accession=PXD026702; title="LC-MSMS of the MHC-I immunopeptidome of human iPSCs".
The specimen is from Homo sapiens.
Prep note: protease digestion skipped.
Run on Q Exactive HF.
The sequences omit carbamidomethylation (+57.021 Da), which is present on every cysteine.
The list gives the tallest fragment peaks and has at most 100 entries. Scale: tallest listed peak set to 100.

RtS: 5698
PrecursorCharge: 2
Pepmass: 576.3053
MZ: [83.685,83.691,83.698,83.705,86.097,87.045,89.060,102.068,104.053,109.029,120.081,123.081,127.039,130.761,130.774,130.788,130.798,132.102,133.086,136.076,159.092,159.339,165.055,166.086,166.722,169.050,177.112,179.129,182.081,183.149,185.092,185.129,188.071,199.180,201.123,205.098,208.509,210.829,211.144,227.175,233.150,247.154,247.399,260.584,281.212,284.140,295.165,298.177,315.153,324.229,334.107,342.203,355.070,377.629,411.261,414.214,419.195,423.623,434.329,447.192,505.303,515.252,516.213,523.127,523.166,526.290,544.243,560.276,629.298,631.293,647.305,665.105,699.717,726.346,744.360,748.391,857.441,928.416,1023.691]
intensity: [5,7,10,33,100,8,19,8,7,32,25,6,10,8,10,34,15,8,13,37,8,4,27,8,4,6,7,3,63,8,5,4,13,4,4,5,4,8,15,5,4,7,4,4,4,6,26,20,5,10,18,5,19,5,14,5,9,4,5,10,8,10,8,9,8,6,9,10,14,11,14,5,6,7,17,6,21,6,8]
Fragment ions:
182.081,y1 +Y
295.165,y2 +L
505.303,y4 +PL
334.107,b3 +MSD
447.192,b4 +L
560.276,b5 +L
647.305,b6 +S
744.360,b7 +P
857.441,b8 +L
629.298,b6-H2O
726.346,b7-H2O
419.195,a4
298.177,internal-LSP
324.229,internal-PLL
342.203,internal-DLL
411.261,internal-LLSP
86.097,immonium L/I
104.053,immonium M
136.076,immonium Y
Peptide matches:
* MSDLLSPLLY 0.50
* MSDLLSPILY 0.50